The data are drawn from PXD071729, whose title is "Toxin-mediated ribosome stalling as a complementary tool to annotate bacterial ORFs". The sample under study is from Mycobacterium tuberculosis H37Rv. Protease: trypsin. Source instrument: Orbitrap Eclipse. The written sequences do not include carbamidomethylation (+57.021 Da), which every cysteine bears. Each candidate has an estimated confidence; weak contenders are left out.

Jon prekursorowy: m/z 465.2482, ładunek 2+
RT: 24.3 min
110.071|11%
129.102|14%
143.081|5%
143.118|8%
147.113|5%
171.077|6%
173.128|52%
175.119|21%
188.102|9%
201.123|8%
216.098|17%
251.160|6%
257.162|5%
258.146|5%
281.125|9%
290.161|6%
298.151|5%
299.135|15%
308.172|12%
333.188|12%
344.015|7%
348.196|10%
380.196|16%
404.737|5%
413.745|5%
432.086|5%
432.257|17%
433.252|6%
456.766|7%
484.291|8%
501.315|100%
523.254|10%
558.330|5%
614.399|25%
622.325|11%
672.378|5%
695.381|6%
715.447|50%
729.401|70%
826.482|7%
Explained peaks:
mz,ion
147.113,y(1)+
523.254,y(4)+
622.325,y(5)+
380.196,y(6)++
308.172,b(3)+
129.102,y(1)-H2O+
257.162,y(2)-H2O+
258.146,y(2)-NH3+
695.381,y(6)-CH4SO+
348.196,y(6)-CH4SO++
290.161,b(3)-H2O+
143.118,a(2)+
433.252,precursor-CH4SO++
110.071,imm(H)
Potential peptides:
  GLHVTM[+15.9949]QK - 0.90
Cleavages seen: 4 of 7
Protein match: CTP synthase (pyrG, P9WHK7)
Residues: 39-46
Organism: Mycobacterium tuberculosis
Measured neutral mass: 928.482 Da
Order taken from the database: G1-L2, T5-Q7